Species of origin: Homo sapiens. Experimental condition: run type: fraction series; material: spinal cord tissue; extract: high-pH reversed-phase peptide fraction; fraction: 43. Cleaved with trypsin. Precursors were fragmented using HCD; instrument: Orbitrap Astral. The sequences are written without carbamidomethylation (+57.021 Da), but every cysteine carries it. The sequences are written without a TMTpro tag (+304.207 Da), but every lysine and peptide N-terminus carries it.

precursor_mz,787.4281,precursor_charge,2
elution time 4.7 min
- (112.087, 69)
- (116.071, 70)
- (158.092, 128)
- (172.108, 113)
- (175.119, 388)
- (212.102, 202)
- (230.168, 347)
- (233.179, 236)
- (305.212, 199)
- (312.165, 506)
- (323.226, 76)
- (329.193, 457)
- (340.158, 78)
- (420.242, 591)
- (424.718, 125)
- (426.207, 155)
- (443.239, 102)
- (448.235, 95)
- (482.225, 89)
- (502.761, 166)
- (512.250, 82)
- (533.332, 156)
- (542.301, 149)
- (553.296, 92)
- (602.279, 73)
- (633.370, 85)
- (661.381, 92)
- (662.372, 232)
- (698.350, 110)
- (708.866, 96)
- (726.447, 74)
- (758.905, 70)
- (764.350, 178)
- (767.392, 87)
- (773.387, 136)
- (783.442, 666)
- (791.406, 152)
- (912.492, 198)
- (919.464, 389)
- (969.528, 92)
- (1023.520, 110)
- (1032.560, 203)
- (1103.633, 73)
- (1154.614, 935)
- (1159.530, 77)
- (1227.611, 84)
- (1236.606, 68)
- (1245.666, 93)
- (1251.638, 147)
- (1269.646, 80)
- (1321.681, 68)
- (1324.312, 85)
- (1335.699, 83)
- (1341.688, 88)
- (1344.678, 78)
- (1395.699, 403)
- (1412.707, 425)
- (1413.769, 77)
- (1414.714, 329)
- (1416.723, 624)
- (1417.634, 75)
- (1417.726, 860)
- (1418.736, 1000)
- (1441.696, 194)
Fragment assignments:
175.119 → y1 +R
329.193 → y3 +PG
443.239 → y4 +N
542.301 → y5 +V
783.442 → y8 +GAI
912.492 → y9 +E
1154.614 → y11 +IE
420.242 → b1 +D
533.332 → b2 +I
662.372 → b3 +E
791.406 → b4 +E
919.464 → b6 +GA
1032.560 → b7 +I
1245.666 → b9 +VN
158.092 → y1-NH3
312.165 → y3-NH3
426.207 → y4-NH3
448.235 → y9-NH3++
1023.520 → y10-H2O
773.387 → b4-H2O
212.102 → int NP
112.087 → R-NH3 immonium
305.212 → whole tag
Interpretation: DIEEGAIVNPGR [high, 99%]
PTMs: only the fixed ones
Formula: C61[13C]7H113N17[15N]2O23
Calculated mass: 1572.8432 Da
Error: -1.0 ppm
Intensity explained: 46%
Bond coverage: 9 of 11
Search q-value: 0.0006
Precursor neutral mass: 1572.842 Da
Order not shown by the fragments: G5-A6, P10-G11